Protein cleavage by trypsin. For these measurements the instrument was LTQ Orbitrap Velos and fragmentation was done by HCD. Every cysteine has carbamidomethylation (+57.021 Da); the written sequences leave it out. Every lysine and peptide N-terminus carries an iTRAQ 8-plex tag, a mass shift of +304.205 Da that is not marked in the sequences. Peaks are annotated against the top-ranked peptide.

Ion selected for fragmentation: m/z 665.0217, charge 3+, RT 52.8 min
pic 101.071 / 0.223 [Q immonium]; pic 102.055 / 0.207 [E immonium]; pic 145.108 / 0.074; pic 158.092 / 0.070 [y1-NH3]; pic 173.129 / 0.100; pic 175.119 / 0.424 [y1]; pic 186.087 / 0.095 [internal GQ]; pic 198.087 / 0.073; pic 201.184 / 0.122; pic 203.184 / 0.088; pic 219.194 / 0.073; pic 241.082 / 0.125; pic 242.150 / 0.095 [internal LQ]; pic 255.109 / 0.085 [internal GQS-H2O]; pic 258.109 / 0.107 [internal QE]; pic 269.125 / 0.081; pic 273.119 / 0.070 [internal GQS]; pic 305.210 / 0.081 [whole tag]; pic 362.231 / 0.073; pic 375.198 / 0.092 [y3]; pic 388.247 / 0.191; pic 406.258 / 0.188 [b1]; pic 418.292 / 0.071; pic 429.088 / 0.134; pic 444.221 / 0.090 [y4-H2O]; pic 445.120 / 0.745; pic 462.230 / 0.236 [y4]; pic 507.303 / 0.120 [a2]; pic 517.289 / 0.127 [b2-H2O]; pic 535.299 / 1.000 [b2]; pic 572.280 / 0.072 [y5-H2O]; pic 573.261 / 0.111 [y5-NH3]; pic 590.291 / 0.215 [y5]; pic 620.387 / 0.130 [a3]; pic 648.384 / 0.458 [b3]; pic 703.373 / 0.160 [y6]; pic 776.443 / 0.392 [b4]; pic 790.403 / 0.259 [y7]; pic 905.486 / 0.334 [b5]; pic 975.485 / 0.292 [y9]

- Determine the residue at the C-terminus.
  Residue: arginine (R).

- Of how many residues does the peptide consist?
  Number of residues: 15.

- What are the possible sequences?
  TELQELGQSLQSAER - confident, 99%

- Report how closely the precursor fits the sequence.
  A theoretical m/z of 665.0216 puts the error at +0.1 ppm.